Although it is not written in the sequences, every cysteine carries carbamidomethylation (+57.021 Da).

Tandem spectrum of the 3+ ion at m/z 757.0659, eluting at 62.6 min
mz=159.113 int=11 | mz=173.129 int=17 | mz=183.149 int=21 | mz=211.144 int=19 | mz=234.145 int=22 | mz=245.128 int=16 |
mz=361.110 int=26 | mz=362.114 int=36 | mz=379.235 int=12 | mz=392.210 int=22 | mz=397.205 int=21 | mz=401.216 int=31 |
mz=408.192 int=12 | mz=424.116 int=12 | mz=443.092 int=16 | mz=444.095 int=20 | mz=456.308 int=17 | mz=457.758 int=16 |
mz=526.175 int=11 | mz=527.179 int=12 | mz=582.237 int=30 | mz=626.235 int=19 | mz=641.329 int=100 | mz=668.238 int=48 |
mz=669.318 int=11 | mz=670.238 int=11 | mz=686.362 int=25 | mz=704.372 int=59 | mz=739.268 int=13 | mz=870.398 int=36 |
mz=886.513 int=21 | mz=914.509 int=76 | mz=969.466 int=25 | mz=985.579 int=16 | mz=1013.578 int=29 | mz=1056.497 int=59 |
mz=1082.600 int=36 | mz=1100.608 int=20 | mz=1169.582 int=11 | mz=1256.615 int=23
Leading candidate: GRFELTPLVSLSVNDPFYSK
Match confidence: high
Modified residues: none | Elemental formula: C105H161N25O31 | Monoisotopic mass: 2268.1790 Da | Bond coverage: 11 of 19 | Stretches of unproven order: G1-T6, N14-D15, P16-F17, S19-K20
Annotation: 183.149 [internal PL-CO] | 211.144 [internal PL] | 234.145 [y2] | 245.128 [internal PF] | 392.210 [b7-H2O^2+] | 397.205 [y3] | 401.216 [b7^2+] | 408.192 [internal PFY] | 457.758 [b8^2+] | 641.329 [y5] | 686.362 [b6-H2O] | 704.372 [b6] | 870.398 [y7] | 886.513 [a8] | 914.509 [b8] | 969.466 [y8] | 985.579 [a9] | 1013.578 [b9] | 1056.497 [y9] | 1082.600 [b10-H2O] | 1100.608 [b10] | 1169.582 [y10] | 1256.615 [y11]

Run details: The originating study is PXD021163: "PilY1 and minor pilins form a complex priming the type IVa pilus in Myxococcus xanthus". The sample was taken from Myxococcus xanthus DK 1622. The sample: strain: DK1622 derivative. Enzyme: trypsin. The mass spectrometer was Q Exactive.